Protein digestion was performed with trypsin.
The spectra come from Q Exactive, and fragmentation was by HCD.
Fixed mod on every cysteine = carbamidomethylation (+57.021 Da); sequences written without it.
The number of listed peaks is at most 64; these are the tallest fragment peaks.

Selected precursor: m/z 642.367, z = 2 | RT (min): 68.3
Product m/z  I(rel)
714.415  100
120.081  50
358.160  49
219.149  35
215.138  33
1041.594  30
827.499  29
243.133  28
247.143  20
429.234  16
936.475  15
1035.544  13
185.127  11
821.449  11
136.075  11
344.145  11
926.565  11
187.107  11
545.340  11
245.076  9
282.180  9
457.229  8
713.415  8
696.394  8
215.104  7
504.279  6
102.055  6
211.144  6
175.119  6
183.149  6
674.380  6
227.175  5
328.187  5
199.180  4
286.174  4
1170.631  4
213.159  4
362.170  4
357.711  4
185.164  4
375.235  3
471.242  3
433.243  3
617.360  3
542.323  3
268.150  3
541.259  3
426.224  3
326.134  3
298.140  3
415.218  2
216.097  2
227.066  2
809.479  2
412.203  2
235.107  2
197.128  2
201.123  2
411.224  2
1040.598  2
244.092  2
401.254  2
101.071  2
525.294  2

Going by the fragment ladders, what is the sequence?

The precursor ion (m/z 642.367, charge 2+) has a neutral mass of 1282.719 Da.

y-ion ladder, read starting at the C-terminus, from H2O plus a proton (19.018):
y1 185.127: +166.109 = R(+10.01)
y2 286.174: +101.047 = T
y3 433.243: +147.069 = F
y4 504.279: +71.036 = A
y5 617.360: +113.081 = L/I
y6 714.415: +97.055 = P
y7 827.499: +113.084 = L/I
y8 926.565: +99.066 = V
y9 1041.594: +115.029 = D
y10 1170.631: +129.037 = E
Remainder from the last y ion to MH+: 113.10 = L/I

Beginning at a proton (1.007), read the b ions from the N-terminus:
b2 243.133: +242.126 = a mass that would fit E + L/I, or K + N
b3 358.160: +115.027 = D
b4 457.229: +99.069 = V

The spectrum is assigned to LEDVLPLAFTR[+10.0083], calculated mass 1282.716 Da. The mass differences alone cannot distinguish L from I.

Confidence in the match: 99%
What each peak is:
714.415	y6
120.081	imm. F
358.160	b3
215.138	a2
1041.594	y9
827.499	y7
243.133	b2
429.234	a4
185.127	y1
344.145	internal EDV
926.565	y8
187.107	internal DV-CO
245.076	internal ED
282.180	internal PLA
457.229	b4
215.104	internal DV
504.279	y4
102.055	imm. E
211.144	internal LP
183.149	internal LP-CO
328.187	internal DVL
286.174	y2
1170.631	y10
213.159	internal VL
357.711	y6++
185.164	internal VL-CO
433.243	y3
617.360	y5
326.134	internal EDV-H2O
227.066	internal ED-H2O